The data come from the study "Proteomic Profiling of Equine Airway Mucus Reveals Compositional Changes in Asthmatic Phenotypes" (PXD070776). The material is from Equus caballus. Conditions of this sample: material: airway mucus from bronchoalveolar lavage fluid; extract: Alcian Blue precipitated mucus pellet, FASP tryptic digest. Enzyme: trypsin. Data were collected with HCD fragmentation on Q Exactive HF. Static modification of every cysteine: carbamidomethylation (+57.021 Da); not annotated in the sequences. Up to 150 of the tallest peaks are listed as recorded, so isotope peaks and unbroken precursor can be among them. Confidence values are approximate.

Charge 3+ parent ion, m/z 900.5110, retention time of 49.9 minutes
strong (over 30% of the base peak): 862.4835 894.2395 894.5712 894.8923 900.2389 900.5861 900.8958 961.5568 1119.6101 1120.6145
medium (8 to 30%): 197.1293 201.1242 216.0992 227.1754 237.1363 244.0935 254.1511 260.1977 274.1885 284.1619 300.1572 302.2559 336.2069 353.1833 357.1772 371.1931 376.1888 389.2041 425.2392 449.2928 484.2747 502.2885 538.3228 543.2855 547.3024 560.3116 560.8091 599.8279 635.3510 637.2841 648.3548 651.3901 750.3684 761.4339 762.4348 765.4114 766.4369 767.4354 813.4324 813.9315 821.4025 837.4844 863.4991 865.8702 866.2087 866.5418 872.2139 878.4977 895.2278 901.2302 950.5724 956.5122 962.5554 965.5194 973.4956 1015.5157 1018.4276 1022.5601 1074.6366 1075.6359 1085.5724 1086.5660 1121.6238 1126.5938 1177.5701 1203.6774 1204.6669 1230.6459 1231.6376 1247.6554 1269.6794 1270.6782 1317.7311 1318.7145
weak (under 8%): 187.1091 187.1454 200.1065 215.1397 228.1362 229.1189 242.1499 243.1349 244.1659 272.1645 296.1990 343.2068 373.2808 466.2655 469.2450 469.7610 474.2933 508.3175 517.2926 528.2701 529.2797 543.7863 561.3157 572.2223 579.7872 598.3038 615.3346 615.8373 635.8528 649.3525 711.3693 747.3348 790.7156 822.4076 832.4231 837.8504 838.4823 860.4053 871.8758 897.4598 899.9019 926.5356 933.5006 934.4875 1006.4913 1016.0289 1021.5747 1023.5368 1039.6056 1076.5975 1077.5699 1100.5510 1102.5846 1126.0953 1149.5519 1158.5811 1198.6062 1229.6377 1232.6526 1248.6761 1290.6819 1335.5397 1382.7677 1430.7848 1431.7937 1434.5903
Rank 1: VHVLPPPSEELALNELVTLTCLVR - 90%
Monoisotopic mass: 2698.4728 Da | Precursor mass error: +14.2 ppm | Matched intensity: 29% | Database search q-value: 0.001 | Peptide ends: one end was not made by the enzyme
Assignments: 237.1363 [b2], 274.1885 [y2], 336.2069 [b3], 357.1772 [internal-LNE], 449.2928 [b4], 469.7610 [b9-H2O++], 543.2855 [b10++], 543.7863 [b10++ 13C], 547.3024 [y4], 599.8279 [b11++], 635.3510 [b12++], 635.8528 [b12++ 13C], 637.2841 [internal-PPPSEE], 648.3548 [y5], 649.3525 [y5 13C], 761.4339 [y6], 762.4348 [y6 13C], 813.4324 [b15++], 813.9315 [b15++ 13C], 862.4835 [y7], 863.4991 [y15-H2O++], 956.5122 [b9], 961.5568 [y8], 962.5554 [y8 13C], 1074.6366 [y9], 1075.6359 [y9 13C], 1077.5699 [y19++], 1085.5724 [b10], 1126.0953 [y20++], 1126.5938 [y20++ 13C], 1203.6774 [y10], 1269.6794 [b12], 1270.6782 [b12 13C], 1317.7311 [y11], 1382.7677 [b13], 1430.7848 [y12], 1431.7937 [y12 13C]